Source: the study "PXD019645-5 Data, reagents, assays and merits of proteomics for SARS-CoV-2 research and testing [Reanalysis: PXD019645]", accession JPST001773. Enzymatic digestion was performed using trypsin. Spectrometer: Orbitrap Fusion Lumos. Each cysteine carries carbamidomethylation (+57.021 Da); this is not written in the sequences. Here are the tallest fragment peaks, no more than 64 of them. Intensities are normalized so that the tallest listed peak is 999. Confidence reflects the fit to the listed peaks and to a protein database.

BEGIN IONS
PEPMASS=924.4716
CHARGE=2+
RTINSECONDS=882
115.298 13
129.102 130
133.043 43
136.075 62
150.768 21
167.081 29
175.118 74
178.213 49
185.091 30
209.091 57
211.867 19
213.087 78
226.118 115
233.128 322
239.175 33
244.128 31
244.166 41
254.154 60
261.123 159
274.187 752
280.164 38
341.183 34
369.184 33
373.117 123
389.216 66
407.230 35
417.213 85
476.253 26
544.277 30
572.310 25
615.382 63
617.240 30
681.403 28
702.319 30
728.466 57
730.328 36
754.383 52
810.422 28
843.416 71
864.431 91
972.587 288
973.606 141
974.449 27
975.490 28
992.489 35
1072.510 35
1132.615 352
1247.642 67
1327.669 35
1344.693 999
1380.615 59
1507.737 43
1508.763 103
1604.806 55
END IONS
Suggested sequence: DKPYPDCPFLLLDVR
Match confidence: 0.99
Mods: only the fixed ones
Calculated monoisotopic mass: 1846.9288 Da
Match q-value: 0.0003
Order not shown by the fragments: D1-K2, P8-F9
Fragment assignments:
1344.693 y11
274.187 y2
1132.615 y9
233.128 internal-PY-CO
972.587 y8
261.123 internal-PY
373.117 internal-PDC
226.118 b2-H2O
213.087 internal-PD
175.118 y1
1247.642 y10
389.216 y3
615.382 y5
136.075 Imm-Y
728.466 y6
1604.806 y13
754.383 y12^2+
133.043 Imm-C(cam)
1327.669 y11-NH3
341.183 b3
244.128 b2
185.091 internal-PD-CO
617.240 internal-PDCPF